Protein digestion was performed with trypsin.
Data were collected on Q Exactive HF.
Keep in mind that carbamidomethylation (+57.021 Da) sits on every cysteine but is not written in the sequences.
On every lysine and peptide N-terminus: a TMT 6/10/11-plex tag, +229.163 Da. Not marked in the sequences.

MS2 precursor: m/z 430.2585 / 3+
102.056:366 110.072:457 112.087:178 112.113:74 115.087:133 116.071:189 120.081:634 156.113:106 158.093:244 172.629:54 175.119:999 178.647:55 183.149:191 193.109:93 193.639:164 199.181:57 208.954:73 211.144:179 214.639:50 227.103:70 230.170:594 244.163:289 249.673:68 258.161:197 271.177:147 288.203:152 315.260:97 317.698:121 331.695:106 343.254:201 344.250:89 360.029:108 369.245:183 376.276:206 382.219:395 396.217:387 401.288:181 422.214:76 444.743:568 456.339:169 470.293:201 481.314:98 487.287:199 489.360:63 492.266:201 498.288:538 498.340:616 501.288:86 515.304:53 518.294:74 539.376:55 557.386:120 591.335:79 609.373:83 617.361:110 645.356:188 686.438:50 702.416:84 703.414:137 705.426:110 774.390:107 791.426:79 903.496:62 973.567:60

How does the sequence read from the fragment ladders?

For precursor m/z 430.2585 and charge 3+: neutral mass 1287.754 Da.

y series from the C-terminal end, starting value H2O + H+ (19.018):
y1 175.119: +156.101 = R
y2 288.203: +113.084 = L/I
y3 401.288: +113.085 = L/I
y4 498.340: +97.052 = P
y(n) 903.496: +405.156 = an unassigned stretch
Remaining mass between the last y ion and MH+: 385.26 = R with the terminal +229.16

Together the steps give R{405.156}PLLR, with each open stretch written as its mass. Leu and Ile weigh the same, so both are written L.

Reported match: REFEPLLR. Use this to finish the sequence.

The gap of 405.156 is EFE, calculated 405.154.
Calculated mass 1287.750 Da; observed 1287.754 Da.

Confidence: firm
What each peak is:
175.12  y1+
288.20  y2+
401.29  y3+
498.34  y4+
249.67  y4++
903.50  y7+
193.64  b1++
258.16  b2++
331.70  b3++
791.43  b4+
396.22  b4++
444.74  b5++
501.29  b6++
158.09  y1-NH3+
271.18  y2-NH3+
481.31  y4-NH3+
609.37  y5-H2O+
498.29  b2-NH3+
645.36  b3-NH3+
183.15  int(PL-CO)
211.14  int(PL)
227.10  int(EP)
102.06  immonium E
112.09  immonium R-NH3
120.08  immonium F
230.17  whole tag